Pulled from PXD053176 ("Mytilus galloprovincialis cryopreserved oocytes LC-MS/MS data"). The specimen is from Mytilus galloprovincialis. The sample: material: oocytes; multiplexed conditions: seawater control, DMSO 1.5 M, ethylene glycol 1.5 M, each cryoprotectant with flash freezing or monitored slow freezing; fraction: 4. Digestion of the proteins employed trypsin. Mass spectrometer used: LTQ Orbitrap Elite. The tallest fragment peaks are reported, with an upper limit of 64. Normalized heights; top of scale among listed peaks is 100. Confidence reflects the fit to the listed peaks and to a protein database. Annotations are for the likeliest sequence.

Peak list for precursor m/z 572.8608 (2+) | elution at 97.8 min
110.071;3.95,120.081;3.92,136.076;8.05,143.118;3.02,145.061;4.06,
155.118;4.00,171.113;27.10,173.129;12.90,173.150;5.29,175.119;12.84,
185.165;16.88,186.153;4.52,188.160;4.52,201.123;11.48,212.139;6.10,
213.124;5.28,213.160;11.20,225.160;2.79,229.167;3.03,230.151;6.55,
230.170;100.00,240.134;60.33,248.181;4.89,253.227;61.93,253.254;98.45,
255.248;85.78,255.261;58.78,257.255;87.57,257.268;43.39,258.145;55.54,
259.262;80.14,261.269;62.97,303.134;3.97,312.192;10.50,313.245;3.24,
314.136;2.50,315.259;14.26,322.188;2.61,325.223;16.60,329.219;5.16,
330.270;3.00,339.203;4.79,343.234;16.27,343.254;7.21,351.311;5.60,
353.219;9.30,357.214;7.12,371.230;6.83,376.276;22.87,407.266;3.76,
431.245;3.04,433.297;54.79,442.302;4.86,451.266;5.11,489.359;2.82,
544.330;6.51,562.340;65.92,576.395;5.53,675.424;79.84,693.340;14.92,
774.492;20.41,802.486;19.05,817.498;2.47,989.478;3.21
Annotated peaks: [(376.276, "y1"), (433.297, "y2"), (562.340, "y3"), (675.424, "y4"), (774.492, "y5"), (171.113, "b2"), (258.145, "b3"), (371.230, "b4"), (544.330, "y3-18"), (240.134, "b3-18"), (353.219, "b4-18"), (143.118, "a2"), (230.151, "a3"), (343.234, "a4"), (357.214, "GSLV internal"), (230.170, "intact tag")]
Candidate: LGSLVIEGK[TMT6plex]
Posterior probability: 99%
Modified residues: a TMT 6/10/11-plex tag on K9
Elemental formula: C49[13C]4H94N11[15N]O15
Mass error: +0.4 ppm
Bond coverage: 7 of 8
From protein: Phosphoribosylaminoimidazole carboxylase / phosphoribosylaminoimidazole-succinocarboxamide synthase (MGAL_10B064041, A0A8B6DDU4)
Residues: 11-19
Organism: Mytilus galloprovincialis
Residues whose order the peaks leave open: L1-G2